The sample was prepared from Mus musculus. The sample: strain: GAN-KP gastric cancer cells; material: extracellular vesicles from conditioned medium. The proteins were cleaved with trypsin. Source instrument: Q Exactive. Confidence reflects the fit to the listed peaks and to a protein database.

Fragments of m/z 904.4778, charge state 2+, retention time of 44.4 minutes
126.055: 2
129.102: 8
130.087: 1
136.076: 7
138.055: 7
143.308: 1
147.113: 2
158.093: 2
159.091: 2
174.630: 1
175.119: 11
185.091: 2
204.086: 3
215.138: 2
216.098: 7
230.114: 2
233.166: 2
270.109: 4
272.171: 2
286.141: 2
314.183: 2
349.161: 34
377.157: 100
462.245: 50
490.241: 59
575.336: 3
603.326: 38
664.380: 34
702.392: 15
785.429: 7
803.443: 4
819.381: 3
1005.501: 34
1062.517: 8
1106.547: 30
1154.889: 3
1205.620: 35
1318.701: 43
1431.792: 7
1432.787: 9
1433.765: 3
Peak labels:
* 175.119 = y1 +R
* 664.380 = y6
* 1005.501 = y9 +PED
* 1106.547 = y10 +T
* 1205.620 = y11 +V
* 1318.701 = y12 +I
* 1431.792 = y13 +I
* 377.157 = b4
* 490.241 = b5 +I
* 603.326 = b6 +I
* 702.392 = b7 +V
* 803.443 = b8 +T
* 158.093 = y1-NH3
* 314.183 = y3-NH3
* 785.429 = b8-H2O
* 349.161 = a4
* 462.245 = a5
* 286.141 = internal-DGI
* 136.076 = immonium Y
* 1432.787 = y13 M+1
Matches:
  [Gln->pyro-Glu]-QGAHIIVTPEDGIYGVR: fairly high
Elemental formula: C81H126N22O25
Cleavages seen: 7 of 16
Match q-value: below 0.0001
Organism: Mus musculus
Observed mass: 1806.941 Da
Residues the ladder does not order: Q1-H4, P9-D11, G12-V16